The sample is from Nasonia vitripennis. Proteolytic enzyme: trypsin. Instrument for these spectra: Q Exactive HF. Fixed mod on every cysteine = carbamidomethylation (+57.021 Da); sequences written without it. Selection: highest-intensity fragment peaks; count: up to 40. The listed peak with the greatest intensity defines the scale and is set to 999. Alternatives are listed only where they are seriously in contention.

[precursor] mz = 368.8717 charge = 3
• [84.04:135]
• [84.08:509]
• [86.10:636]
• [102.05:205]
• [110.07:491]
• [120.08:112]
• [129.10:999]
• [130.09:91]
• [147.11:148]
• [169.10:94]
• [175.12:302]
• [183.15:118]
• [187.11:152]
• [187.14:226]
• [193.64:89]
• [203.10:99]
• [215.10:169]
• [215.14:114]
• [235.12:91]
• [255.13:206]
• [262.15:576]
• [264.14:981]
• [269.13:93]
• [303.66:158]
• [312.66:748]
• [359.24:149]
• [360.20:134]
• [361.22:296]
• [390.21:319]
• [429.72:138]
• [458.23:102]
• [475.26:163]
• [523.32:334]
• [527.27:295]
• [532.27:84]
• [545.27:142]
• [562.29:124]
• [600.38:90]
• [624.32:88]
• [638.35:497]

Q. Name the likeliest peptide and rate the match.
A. AKTLESNVSR
Conf.: very high

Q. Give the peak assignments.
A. 175.12 y1 | 262.15 y2 | 361.22 y3 | 475.26 y4 | 562.29 y5 | 458.23 y4-NH3 | 545.27 y5-NH3 | 84.04 imm(E-H2O) | 84.08 imm(K-NH3) | 86.10 imm(L/I) | 102.05 imm(E)

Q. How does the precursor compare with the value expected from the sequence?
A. By calculation the m/z is 368.8718, which means an error of -0.2 ppm.

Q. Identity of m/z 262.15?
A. m/z 262.15 is assigned as y2, that is, the last 2 residues (SR), charge 1+.

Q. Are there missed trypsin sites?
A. Yes, 1: after K2.